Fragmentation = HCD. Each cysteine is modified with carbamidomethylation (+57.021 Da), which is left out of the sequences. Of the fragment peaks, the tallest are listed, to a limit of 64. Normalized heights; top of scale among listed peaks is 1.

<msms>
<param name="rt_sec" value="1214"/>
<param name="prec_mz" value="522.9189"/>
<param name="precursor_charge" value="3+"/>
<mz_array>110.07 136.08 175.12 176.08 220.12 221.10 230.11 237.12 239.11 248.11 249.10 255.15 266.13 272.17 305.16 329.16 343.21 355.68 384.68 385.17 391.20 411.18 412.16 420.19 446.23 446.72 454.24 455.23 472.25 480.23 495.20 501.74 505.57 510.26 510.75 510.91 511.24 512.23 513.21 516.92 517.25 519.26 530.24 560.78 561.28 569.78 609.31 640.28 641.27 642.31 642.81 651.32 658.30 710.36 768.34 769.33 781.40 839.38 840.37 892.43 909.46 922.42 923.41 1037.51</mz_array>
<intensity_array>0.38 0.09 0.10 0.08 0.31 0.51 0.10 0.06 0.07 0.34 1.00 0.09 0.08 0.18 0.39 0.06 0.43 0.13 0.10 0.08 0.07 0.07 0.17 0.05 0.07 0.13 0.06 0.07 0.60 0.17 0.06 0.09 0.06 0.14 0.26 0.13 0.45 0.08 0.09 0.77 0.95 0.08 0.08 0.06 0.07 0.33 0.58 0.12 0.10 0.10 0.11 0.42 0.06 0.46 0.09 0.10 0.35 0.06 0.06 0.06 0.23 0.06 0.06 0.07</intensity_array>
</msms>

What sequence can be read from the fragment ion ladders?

The uncharged mass of the precursor at m/z 522.9189 (3+) is 1565.735 Da.

Reading from the C-terminal end, the y series starts at water plus a proton (19.018):
y1 175.12: +156.10 = R
y2 272.17: +97.05 = P
y3 343.21: +71.04 = A
y4 472.25: +129.04 = E
y5 609.31: +137.06 = H
y6 710.36: +101.05 = T
y7 781.40: +71.04 = A
y8 909.46: +128.06 = Q
y9 1037.51: +128.05 = Q
Whole peptide (MH+) minus the last y ion: 529.23 = a gap of unknown composition

We read the b series from the N-terminus, starting from a proton (1.007):
b2 266.13: +265.12 = a gap (could be H + Q, in either order)
b4 530.24: +264.11 = a gap (could be T + Y, in either order)
b5 658.30: +128.06 = Q

Result: [gap 265.12][gap 264.11]QQATHEAPR, incomplete where a mass is shown.

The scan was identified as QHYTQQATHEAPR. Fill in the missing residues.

265.12: QH, 265.117 by calculation
264.11: YT, 264.111 by calculation
The peptide's calculated mass is 1565.734 Da.

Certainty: high
Assigned peaks: imm(H) (110.07), imm(Y) (136.08), y1 (175.12), internal TH-H2O (221.10), internal TQ (230.11), internal TH (239.11), b2-H2O (248.11), b2-NH3 (249.10), y2-NH3 (255.15), b2 (266.13), y2 (272.17), y5++ (305.16), y3 (343.21), y6++ (355.68), b6-H2O++ (384.68), y7++ (391.20), b3-H2O (411.18), b3-NH3 (412.16), b7-H2O++ (420.19), y8-H2O++ (446.23), y8-NH3++ (446.72), y4-H2O (454.24), y8++ (455.23), y4 (472.25), y12+++ (480.23), y9-H2O++ (510.26), y9-NH3++ (510.75), b4-NH3 (513.21), precursor-H2O+++ (516.92), precursor-NH3+++ (517.25), y9++ (519.26), b4 (530.24), y10-H2O++ (560.78), y10-NH3++ (561.28), y10++ (569.78), y5 (609.31), b5-H2O (640.28), b5-NH3 (641.27), y11-H2O++ (642.31), y11-NH3++ (642.81), y11++ (651.32), b5 (658.30), y6 (710.36), b6-H2O (768.34), b6-NH3 (769.33), y7 (781.40), b7-H2O (839.38), b7-NH3 (840.37), y8-NH3 (892.43), y8 (909.46), y9 (1037.51)